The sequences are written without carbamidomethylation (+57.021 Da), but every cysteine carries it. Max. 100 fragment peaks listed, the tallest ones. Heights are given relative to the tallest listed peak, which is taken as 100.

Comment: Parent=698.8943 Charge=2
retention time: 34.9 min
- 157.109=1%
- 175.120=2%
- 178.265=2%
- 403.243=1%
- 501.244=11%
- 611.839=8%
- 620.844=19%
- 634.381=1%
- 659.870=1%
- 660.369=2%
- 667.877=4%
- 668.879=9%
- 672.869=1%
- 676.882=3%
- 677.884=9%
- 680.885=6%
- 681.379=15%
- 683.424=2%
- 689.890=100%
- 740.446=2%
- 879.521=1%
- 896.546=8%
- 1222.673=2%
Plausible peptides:
#1 RTQDGRPIANLR (probable)
Mods: none; Formula: C57H101N23O18; Theoretical neutral mass: 1395.7695 Da; Error: +3.3 ppm; Bonds covered: 4 of 11; From protein: Single-stranded DNA-binding protein (ssb, Q2K8E4); Position in protein: 22-33; Species: Rhizobium etli; Measured neutral mass: 1395.774 Da; Order taken from the database: T2-D4, G5-R6, P7-L11
Interpreted peaks: precursor-H2O²⁺ (689.890); y11²⁺ (620.844); b4 (501.244); b11²⁺ (611.839); y8 (896.546); y1 (175.120); y6 (683.424); b11 (1222.673); y8-NH3 (879.521); y1-H2O (157.109)

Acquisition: Sample species: Rhizobium etli CFN 42. Cleavage enzyme: trypsin. How were the spectra acquired? On LTQ, using HCD.